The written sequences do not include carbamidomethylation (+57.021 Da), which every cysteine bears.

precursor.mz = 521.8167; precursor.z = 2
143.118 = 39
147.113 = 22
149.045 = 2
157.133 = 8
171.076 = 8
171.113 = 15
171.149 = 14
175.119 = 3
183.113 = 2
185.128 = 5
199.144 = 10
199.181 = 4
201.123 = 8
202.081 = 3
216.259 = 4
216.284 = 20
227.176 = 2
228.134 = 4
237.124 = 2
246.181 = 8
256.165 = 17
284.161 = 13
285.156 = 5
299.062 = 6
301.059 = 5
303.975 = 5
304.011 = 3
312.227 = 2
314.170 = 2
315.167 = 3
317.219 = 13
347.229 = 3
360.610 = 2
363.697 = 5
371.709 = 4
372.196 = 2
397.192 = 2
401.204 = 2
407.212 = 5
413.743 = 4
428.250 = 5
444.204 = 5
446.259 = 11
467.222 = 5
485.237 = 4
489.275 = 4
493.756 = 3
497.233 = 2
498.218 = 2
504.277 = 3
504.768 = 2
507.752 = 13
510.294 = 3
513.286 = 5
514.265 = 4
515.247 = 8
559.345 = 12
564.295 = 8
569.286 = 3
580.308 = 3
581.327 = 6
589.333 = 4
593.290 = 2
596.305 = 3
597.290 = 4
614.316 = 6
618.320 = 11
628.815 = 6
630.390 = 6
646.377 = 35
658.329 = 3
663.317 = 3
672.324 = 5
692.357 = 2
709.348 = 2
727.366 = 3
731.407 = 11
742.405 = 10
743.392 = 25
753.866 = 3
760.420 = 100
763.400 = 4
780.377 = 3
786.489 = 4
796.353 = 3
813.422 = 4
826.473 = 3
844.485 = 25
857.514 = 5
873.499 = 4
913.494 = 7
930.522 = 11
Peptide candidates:
1) VVLLENLSR - 0.90
Calculated mass: 1041.6182 Da
Error: +0.6 ppm
Bond coverage: 5 of 8
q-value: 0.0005
Precursor neutral mass: 1041.619 Da
Stretches of unproven order: N6-S8
Peaks accounted for: 171.149 a2 | 175.119 y1 | 199.144 b2 | 312.227 b3 | 413.743 y7-H2O²⁺ | 489.275 y4 | 618.320 y5 | 731.407 y6 | 826.473 y7-H2O | 844.485 y7
Apparently also in the isolation window: ERIDTRNELESYAYSLK (4+), giving 147.113 y1 | 347.229 y3 | 510.294 y4 | 514.265 b4 | 581.327 y5

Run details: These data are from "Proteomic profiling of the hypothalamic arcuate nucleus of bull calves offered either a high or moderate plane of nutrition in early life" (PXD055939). The sample under study is from Bos taurus. The sample: material: hypothalamic arcuate nucleus. Enzymatic digestion was performed using trypsin. Instrument: Q Exactive HF; fragmentation: HCD.